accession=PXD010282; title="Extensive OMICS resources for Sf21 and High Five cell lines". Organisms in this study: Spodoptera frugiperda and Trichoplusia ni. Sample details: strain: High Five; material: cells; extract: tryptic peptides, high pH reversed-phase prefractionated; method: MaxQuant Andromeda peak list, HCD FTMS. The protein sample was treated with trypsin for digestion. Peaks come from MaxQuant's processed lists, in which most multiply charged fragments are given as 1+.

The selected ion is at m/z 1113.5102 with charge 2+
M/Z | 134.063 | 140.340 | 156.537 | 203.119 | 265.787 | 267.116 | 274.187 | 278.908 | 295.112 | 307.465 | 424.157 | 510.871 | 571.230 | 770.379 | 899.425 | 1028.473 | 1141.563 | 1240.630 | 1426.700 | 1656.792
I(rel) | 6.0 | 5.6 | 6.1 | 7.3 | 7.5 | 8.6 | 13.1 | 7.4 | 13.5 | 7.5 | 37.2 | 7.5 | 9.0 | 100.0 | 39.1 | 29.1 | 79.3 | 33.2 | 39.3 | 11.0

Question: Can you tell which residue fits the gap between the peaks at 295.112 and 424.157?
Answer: The spacing comes out at 129.045. That corresponds to glutamate (E), residue mass 129.043.

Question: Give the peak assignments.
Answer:
y7 770.38
y8 +E 899.43
y9 +E 1028.47
y10 +L 1141.56
y11 +V 1240.63
y12 +W 1426.70
b2 +M(ox)F 295.11
b3 +E 424.16
b4 +F 571.23
a2 267.12

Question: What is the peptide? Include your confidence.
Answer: M(ox)FEFTQWVLEEPGPENTR, firm, 99%

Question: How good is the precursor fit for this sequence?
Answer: Calculation gives m/z 1113.5122, hence an error of -1.8 ppm.